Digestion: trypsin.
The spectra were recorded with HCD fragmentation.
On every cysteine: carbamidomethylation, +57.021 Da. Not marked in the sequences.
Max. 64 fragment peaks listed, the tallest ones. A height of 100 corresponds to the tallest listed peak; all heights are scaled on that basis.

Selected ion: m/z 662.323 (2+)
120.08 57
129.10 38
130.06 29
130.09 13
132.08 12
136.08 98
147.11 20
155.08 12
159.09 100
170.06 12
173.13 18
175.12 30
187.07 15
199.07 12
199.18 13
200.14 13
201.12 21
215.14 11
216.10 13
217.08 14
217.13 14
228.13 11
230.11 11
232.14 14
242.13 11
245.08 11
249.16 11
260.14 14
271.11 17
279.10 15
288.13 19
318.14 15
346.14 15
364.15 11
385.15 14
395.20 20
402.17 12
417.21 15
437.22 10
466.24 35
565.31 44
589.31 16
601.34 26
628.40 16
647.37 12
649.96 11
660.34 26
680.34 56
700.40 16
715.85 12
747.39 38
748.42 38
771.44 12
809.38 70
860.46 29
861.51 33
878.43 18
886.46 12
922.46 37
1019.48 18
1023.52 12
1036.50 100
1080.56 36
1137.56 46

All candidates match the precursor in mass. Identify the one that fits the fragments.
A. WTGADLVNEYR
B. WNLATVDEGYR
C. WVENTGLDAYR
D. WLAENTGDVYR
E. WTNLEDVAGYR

WTNLEDVAGYR, choice E. Matched b and y ions: 5 for A, 4 for B, 2 for C, 2 for D and 11 for E.

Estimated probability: 0.99
Peaks accounted for:
175.12  y1 +R
395.20  y3 +GY
466.24  y4 +A
565.31  y5 +V
680.34  y6 +D
809.38  y7 +E
922.46  y8 +L
1036.50  y9 +N
1137.56  y10 +T
288.13  b2 +WT
402.17  b3 +N
1019.48  y9-NH3
385.15  b3-NH3
260.14  a2
200.14  int(NL-CO)
216.10  int(TN)
217.08  int(ED-CO)
228.13  int(NL)
245.08  int(ED)
136.08  immonium Y
159.09  immonium W